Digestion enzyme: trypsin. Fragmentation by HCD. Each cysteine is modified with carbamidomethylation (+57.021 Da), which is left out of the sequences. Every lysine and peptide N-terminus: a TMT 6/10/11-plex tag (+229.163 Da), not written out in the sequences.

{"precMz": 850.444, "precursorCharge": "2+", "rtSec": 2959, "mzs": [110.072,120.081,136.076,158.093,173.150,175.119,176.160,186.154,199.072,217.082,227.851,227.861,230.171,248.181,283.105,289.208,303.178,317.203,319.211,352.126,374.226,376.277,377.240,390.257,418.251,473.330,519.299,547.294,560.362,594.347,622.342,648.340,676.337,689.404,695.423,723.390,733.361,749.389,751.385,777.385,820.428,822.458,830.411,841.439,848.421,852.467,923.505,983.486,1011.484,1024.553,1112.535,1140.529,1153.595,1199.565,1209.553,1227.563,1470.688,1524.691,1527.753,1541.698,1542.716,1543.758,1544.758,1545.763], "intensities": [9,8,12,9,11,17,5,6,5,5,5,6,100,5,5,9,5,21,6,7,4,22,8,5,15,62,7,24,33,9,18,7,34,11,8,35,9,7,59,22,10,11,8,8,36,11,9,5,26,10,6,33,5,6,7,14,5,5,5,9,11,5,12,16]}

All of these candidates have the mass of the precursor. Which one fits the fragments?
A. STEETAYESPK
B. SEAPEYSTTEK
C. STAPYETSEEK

Option A.

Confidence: 99%
Peak labels: y(1) at 376.277, y(2) at 473.330, y(3) at 560.362, y(4) at 689.404, y(5) at 852.467, y(6) at 923.505, y(7) at 1024.553, y(8) at 1153.595, b(1) at 317.203, b(2) at 418.251, b(3) at 547.294, b(4) at 676.337, b(5) at 777.385, b(6) at 848.421, b(7) at 1011.484, b(8) at 1140.529, b(9) at 1227.563, b(6)-H2O at 830.411, b(9)-H2O at 1209.553, a(1) at 289.208, a(2) at 390.257, a(3) at 519.299, a(4) at 648.340, a(5) at 749.389, a(6) at 820.428, a(7) at 983.486, a(8) at 1112.535, a(9) at 1199.565, precursor-H2O 2+ at 841.439, int(ES-H2O) at 199.072, int(ES) at 217.082, imm Y at 136.076, cleaved tag at 230.171